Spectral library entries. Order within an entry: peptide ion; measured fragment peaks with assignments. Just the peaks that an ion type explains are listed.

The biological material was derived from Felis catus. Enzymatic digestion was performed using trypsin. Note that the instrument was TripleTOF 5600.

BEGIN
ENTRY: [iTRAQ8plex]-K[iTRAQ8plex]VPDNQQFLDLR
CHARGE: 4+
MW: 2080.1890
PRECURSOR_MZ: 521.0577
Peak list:
158.096: 12 = y1-NH3
175.120: 50 = y1
288.203: 100 = y2
387.213: 14 = y6-H2O++
403.228: 16 = y3
516.313: 34 = y4
663.381: 30 = y5
664.340: 27 = y11-NH3++
737.507: 68 = b1
773.422: 19 = y6-H2O
791.444: 11 = y6
836.571: 39 = b2
END
Confidence: very strong, 99%

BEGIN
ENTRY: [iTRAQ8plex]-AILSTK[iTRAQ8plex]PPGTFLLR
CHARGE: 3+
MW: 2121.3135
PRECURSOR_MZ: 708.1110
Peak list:
158.094: 5 = y1-NH3
175.118: 22 = y1
256.128: 4 = internal-PGT
305.213: 14 = whole tag
376.245: 72 = b1
450.770: 8 = y8++
461.335: 9 = a2
489.328: 41 = b2
500.248: 7 = internal-PPGTF
516.278: 5 = internal-PGTFL
548.366: 5 = y4
574.417: 4 = a3
602.416: 10 = b3
611.911: 4 = b6++
631.391: 6 = y5-H2O
649.411: 4 = y5
671.446: 7 = b4-H2O
689.444: 6 = b4
706.424: 10 = y6
772.474: 4 = b5-H2O
803.475: 22 = y7
817.493: 4 = y12++
882.525: 5 = y8-H2O
883.496: 21 = y8-NH3
900.542: 100 = y8
909.564: 9 = b12-NH3++
1222.778: 9 = b6
1332.842: 6 = y9
1433.877: 4 = y10
1747.067: 7 = y13
END
Confidence: very strong, 99%

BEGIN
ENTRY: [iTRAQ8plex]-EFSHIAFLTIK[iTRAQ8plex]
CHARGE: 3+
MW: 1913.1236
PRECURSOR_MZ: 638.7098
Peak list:
110.071: 100 = H immonium
305.211: 64 = whole tag
394.212: 23 = b4-H2O++
434.261: 25 = b1
451.324: 59 = y1
564.402: 26 = y2
581.334: 29 = b2
668.359: 51 = b3
778.529: 31 = y4
805.408: 80 = b4
989.531: 91 = b6
END
Confidence: very strong, 99%